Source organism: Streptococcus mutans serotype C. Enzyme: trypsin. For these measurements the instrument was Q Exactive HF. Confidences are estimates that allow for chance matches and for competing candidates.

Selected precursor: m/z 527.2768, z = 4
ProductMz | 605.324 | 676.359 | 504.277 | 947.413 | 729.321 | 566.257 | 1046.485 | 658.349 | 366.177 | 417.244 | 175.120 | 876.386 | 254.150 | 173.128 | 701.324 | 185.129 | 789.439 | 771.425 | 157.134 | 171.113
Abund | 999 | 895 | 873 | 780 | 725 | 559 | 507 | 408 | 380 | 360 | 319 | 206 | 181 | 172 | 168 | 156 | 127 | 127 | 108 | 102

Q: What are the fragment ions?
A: 157.134 int LA-CO | 171.113 int AV | 175.120 y1 | 185.129 int LA | 366.177 b3 | 417.244 y3 | 504.277 y4 | 566.257 b5 | 605.324 y5 | 658.349 y6-H2O | 676.359 y6 | 701.324 a6 | 729.321 b6 | 771.425 y7-H2O | 789.439 y7 | 876.386 b7 | 947.413 b8 | 1046.485 b9

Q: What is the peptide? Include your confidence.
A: DLHAEYFAVLASIATSIER (99%)

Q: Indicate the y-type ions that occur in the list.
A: y1, y3, y4, y5, y6 and y7.

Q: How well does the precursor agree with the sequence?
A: We calculate m/z 527.2771, so the error is -0.6 ppm.

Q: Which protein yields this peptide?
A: Adenylosuccinate lyase (purB, P72478), residues 217 to 235.